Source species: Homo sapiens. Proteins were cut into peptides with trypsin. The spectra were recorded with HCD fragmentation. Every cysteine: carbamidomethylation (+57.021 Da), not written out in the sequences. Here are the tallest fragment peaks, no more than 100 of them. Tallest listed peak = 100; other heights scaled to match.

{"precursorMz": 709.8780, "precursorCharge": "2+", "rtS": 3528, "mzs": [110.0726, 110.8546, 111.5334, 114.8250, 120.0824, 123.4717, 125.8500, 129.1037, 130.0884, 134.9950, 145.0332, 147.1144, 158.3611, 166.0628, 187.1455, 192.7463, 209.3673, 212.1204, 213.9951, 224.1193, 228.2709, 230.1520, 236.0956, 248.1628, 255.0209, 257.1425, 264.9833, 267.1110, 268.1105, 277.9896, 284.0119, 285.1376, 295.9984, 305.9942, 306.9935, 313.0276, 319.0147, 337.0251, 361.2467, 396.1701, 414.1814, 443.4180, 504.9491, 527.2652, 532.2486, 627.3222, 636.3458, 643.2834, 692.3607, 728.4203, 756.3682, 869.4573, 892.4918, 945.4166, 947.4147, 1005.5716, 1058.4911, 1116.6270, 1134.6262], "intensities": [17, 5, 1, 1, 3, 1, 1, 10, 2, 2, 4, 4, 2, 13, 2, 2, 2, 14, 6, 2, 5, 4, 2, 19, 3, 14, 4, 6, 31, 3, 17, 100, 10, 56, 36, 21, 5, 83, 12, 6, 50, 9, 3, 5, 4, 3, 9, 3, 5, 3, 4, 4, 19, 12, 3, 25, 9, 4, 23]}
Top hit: FHELGTEMIITK, probability 0.65; FHEIGTEMIITK, probability 0.30
Assignments for the leading candidate: 147.1144 = y1 | 248.1628 = y2 | 361.2467 = y3 | 892.4918 = y8 | 1005.5716 = y9 | 1134.6262 = y10 | 636.3458 = y11²⁺ | 285.1376 = b2 | 414.1814 = b3 | 527.2652 = b4 | 945.4166 = b8 | 1058.4911 = b9 | 129.1037 = y1-H2O | 130.0884 = y1-NH3 | 230.1520 = y2-H2O | 1116.6270 = y10-H2O | 396.1701 = b3-H2O | 257.1425 = a2 | 267.1110 = internal HE | 110.0726 = imm. H | 120.0824 = imm. F